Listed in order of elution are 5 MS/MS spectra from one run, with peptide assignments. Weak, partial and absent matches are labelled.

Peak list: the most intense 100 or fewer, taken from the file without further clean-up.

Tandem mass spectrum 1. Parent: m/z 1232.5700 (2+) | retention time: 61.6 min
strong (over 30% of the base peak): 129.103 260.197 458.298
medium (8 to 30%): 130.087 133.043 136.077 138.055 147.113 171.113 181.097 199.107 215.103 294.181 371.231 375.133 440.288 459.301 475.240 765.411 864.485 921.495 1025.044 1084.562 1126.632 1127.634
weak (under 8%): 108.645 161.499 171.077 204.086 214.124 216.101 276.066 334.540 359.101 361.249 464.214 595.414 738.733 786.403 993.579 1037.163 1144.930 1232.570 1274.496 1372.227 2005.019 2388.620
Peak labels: 147.113 (y1+) | 260.197 (y2+) | 361.249 (y3+) | 458.298 (y4+) | 765.411 (y7+) | 864.485 (y8+) | 921.495 (y9+) | 1084.562 (y10+) | 215.103 (b2+) | 375.133 (b3+) | 129.103 (y1-H2O+) | 130.087 (y1-NH3+) | 440.288 (y4-H2O+) | 171.113 (internal PT-CO) | 181.097 (internal PT-H2O) | 199.107 (internal PT) | 276.066 (internal DC[Carbamidomethyl]) | 133.043 (imm. C(cam)) | 136.077 (imm. Y) | 459.301 (y4+ M+1)
Proposed peptide: VDC[Carbamidomethyl]TANTNTC[Carbamidomethyl]NKYGVSGYPTLK isolated at M+1
Reliability: 90%
Not ruled out: none in contention

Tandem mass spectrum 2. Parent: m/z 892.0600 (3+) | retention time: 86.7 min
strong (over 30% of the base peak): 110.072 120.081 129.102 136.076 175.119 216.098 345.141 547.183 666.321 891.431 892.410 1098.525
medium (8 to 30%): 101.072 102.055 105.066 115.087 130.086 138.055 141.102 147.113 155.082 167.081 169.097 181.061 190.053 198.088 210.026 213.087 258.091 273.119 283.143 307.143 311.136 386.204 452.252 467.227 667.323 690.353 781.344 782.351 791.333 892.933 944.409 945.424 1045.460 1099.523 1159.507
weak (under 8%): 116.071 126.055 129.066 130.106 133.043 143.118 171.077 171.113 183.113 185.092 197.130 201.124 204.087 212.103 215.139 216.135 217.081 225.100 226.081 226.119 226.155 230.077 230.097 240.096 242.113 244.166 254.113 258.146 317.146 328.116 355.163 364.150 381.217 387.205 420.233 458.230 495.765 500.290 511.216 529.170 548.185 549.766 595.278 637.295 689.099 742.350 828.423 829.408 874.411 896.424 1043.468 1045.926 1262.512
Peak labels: 175.119 (y1+) | 467.227 (y3+) | 595.278 (y4+) | 666.321 (y5+) | 781.344 (y6+) | 944.409 (y7+) | 1045.460 (y8+) | 1159.507 (y9+) | 216.098 (b2+) | 345.141 (b3+) | 458.230 (b4+) | 198.088 (b2-H2O+) | 328.116 (b3-NH3+) | 317.146 (a3+) | 226.119 (internal GPA) | 230.077 (internal N[Deamidated]GG) | 242.113 (internal SGP) | 258.146 (internal LSG) | 386.204 (internal GISQ) | 101.072 (imm. Q) | 102.055 (imm. E) | 136.076 (imm. Y) | 667.323 (y5+ M+1) | 782.351 (y6+ M+1)
Proposed peptide: SQELSGPASN[Deamidated]GGISQTNTYDAQYER
Reliability: 70%
Not ruled out: SQELSGPASNGGISQ[Deamidated]TNTYDAQYER (prob. 10%); SQELSGPASNGGISQTNTYDAQYER isolated at M+1 (prob. 5%)

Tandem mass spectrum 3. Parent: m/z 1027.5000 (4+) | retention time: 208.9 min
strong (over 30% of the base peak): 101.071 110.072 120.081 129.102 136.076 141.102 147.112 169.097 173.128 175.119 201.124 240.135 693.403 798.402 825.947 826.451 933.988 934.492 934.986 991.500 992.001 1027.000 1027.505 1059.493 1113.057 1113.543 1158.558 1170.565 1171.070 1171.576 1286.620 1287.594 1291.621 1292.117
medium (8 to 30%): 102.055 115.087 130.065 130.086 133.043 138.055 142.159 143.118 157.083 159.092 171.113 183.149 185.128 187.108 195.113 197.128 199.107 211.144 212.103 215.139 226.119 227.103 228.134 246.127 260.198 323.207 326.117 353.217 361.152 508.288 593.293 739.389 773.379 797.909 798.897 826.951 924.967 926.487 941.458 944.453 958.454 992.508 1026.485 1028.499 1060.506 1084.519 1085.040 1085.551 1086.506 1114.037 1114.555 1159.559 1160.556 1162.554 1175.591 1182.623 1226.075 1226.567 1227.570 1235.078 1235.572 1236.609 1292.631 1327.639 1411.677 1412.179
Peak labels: 175.119 (y1+) | 508.288 (y4+) | 693.403 (y6+) | 825.947 (y14++) | 933.988 (y16++) | 991.500 (y17++) | 1113.057 (y19++) | 1170.565 (y20++) | 1235.078 (y21++) | 1291.621 (y22++) | 201.124 (b2+) | 361.152 (b3+) | 944.453 (b8+) | 1059.493 (b9+) | 1158.558 (b10+) | 1286.620 (b11+) | 1226.075 (y21-H2O++) | 1226.567 (y21-NH3++) | 173.128 (a2+) | 1027.505 (precursor++++) | 141.102 (internal PA-CO) | 169.097 (internal PA) | 185.128 (internal AL) | 197.128 (internal TL-H2O) | 199.107 (internal EP-CO) | 215.139 (internal TL) | 226.119 (internal QP) | 227.103 (internal EP) | 228.134 (internal VQ) | 240.135 (internal PAA) | 353.217 (internal PAAL) | 101.071 (imm. Q) | 102.055 (imm. E) | 110.072 (imm. H) | 120.081 (imm. F) | 133.043 (imm. C(cam)) | 136.076 (imm. Y) | 159.092 (imm. W) | 826.451 (y14++ M+1) | 826.951 (y14++ M+2) | 934.492 (y16++ M+1) | 934.986 (y16++ M+2) | 992.001 (y17++ M+1) | 992.508 (y17++ M+2) | 1159.559 (b10+ M+1) | 1160.556 (b10+ M+2) | 1171.070 (y20++ M+1) | 1171.576 (y20++ M+2) | 1235.572 (y21++ M+1) | 1292.117 (y22++ M+1)
Proposed peptide: TVC[Carbamidomethyl]IYGHLDVQPAALEDGWDSEPFTLVERDGKLYGR
Reliability: 99%
Not ruled out: none in contention

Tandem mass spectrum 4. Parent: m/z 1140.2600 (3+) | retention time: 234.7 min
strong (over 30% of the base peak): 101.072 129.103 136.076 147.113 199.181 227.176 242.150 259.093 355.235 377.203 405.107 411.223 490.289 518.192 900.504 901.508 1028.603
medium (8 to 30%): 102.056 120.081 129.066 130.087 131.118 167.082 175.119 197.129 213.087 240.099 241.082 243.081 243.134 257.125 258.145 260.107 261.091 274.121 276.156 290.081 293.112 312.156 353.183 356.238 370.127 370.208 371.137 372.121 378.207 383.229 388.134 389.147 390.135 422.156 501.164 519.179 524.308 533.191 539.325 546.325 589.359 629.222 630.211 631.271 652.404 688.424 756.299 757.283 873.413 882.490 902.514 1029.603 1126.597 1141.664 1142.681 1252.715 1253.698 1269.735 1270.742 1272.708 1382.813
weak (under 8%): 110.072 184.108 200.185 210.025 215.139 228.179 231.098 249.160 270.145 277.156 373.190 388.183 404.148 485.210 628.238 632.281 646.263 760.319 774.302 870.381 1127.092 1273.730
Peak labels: 147.113 (y1+) | 276.156 (y2+) | 377.203 (y3+) | 490.289 (y4+) | 589.359 (y5+) | 688.424 (y6+) | 900.504 (y8+) | 1028.603 (y9+) | 1269.735 (y11+) | 1382.813 (y12+) | 227.176 (b2+) | 355.235 (b3+) | 873.413 (b7+) | 129.103 (y1-H2O+) | 130.087 (y1-NH3+) | 258.145 (y2-H2O+) | 882.490 (y8-H2O+) | 1252.715 (y11-NH3+) | 1126.597 (y19-NH3++) | 199.181 (a2+) | 312.156 (internal PDV) | 370.127 (internal EEE-H2O) | 370.208 (internal IQQ) | 371.137 (internal QME-H2O) | 372.121 (internal MEE-H2O) | 373.190 (internal LQM) | 388.134 (internal EEE) | 389.147 (internal QME) | 390.135 (internal MEE) | 404.148 (internal EEY-H2O) | 405.107 (internal C[Carbamidomethyl]ED) | 411.223 (internal PDVV) | 422.156 (internal EEY) | 518.192 (internal QMEE) | 519.179 (internal MEEE) | 524.308 (internal PDVVI) | 101.072 (imm. Q) | 102.056 (imm. E) | 136.076 (imm. Y) | 200.185 (a2+ M+1) | 228.179 (b2+ M+1) | 356.238 (b3+ M+1) | 378.207 (y3+ M+1) | 901.508 (y8+ M+1) | 902.514 (y8+ M+2) | 1029.603 (y9+ M+1) | 1127.092 (y19-NH3++ M+1) | 1270.742 (y11+ M+1)
Proposed peptide: ILQMEEEYIQQLC[Carbamidomethyl]EDIIQLKPDVVITEK isolated at M+1
Reliability: 90%
Not ruled out: none in contention

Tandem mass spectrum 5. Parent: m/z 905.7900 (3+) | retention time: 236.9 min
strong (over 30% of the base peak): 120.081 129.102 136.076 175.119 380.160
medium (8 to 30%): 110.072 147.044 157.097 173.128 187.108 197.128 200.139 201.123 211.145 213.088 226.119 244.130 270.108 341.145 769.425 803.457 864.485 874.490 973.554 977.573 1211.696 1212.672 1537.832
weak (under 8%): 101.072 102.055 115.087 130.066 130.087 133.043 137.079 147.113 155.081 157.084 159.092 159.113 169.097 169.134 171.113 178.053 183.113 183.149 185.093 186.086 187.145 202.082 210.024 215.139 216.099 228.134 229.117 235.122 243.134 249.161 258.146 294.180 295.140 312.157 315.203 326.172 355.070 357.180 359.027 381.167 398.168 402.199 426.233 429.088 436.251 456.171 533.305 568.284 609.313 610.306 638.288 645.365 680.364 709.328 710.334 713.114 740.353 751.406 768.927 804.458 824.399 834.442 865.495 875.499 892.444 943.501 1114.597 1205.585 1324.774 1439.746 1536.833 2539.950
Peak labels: 175.119 (y1+) | 533.305 (y5+) | 680.364 (y6+) | 751.406 (y7+) | 864.485 (y8+) | 977.573 (y9+) | 1211.696 (y11+) | 1324.774 (y12+) | 1536.833 (y14+) | 768.927 (y14++) | 834.442 (y15++) | 157.097 (b2+) | 244.130 (b3+) | 258.146 (y5-H2O++) | 226.119 (b3-H2O+) | 129.102 (a2+) | 326.172 (internal PDL) | 102.055 (imm. E) | 110.072 (imm. H) | 120.081 (imm. F) | 133.043 (imm. C(cam)) | 769.425 (y14++ M+1) | 865.495 (y8+ M+1)
Proposed peptide: GVSLESSN[Deamidated]LC[Carbamidomethyl]MPDLPHLLAFLSASR
Reliability: 55%
Not ruled out: GVSLESSNLC[Carbamidomethyl]MPDLPHLLAFLSASR isolated at M+1 (prob. 40%)
A deamidated peptide is hard to tell from a heavier isotope of the unmodified one.

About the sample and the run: Taxon: Homo sapiens. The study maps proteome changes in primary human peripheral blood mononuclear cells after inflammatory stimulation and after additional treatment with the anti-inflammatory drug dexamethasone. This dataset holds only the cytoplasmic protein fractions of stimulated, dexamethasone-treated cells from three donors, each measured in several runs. Recorded for this sample: material: peripheral blood mononuclear cells; treatment: inflammatory stimulation plus dexamethasone; extract: cytoplasmic proteins. Cleavage enzyme: trypsin. Ion dissociation was performed by HCD.